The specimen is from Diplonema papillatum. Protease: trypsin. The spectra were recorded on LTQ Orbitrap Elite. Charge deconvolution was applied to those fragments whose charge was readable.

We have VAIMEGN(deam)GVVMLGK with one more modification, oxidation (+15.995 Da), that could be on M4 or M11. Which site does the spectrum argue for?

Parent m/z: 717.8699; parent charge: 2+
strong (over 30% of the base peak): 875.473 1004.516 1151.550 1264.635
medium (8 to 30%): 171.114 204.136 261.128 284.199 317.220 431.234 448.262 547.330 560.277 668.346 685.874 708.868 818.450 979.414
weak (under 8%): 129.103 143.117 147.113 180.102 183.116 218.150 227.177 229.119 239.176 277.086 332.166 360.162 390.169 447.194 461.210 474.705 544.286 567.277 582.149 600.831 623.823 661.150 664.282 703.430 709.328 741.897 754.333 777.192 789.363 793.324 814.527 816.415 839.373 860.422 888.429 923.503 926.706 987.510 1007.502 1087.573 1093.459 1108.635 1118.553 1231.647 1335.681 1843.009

The observation of y4 at 448.262, y9 at 875.473 and y10 at 1004.516 is consistent with M4 and inconsistent with M11. The site of modification is M4; the peptide is VAIM(ox)EGN(deam)GVVMLGK.

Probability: 0.99
Peak annotations:
129.103 → y1-18
143.117 → a2
147.113 → y1
171.114 → b2
204.136 → y2
261.128 → IM(ox) internal
277.086 → M(ox)E internal
284.199 → b3
317.220 → y3
332.166 → AIM(ox) internal
390.169 → IM(ox)E internal
431.234 → b4
447.194 → IM(ox)EG internal
448.262 → y4
461.210 → AIM(ox)E internal
547.330 → y5
560.277 → b5
567.277 → y11-18^2
623.823 → y12-18^2
668.346 → y13^2
685.874 → prec-64^2
703.430 → y7
708.868 → prec-18^2
789.363 → b8
818.450 → y8
860.422 → a9
875.473 → y9
888.429 → b9
1004.516 → y10
1151.550 → y11
1264.635 → y12
1335.681 → y13